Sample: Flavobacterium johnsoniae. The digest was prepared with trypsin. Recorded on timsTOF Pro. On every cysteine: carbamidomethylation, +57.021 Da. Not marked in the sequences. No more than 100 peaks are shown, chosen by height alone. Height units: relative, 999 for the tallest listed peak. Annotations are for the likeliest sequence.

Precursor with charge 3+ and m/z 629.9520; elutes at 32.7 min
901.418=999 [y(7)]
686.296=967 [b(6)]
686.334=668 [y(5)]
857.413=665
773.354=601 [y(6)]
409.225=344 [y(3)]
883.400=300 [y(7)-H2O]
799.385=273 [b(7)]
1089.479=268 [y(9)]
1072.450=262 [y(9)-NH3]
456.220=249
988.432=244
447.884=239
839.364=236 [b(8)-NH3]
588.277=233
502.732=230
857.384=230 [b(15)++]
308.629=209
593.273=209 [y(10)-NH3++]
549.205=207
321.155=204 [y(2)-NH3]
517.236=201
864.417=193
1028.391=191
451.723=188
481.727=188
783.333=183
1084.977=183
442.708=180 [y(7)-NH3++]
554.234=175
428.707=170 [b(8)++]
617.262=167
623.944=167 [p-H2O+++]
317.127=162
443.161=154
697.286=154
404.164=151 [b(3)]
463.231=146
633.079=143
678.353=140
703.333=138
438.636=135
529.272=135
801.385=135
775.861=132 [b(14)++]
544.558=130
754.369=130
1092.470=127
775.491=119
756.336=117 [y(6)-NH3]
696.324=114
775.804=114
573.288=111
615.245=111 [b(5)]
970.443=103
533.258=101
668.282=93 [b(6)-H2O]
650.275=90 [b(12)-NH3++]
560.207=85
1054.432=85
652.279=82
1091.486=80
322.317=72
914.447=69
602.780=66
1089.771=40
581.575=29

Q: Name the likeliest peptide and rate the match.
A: KDCPNAIGMQSNYAYR, probability 0.99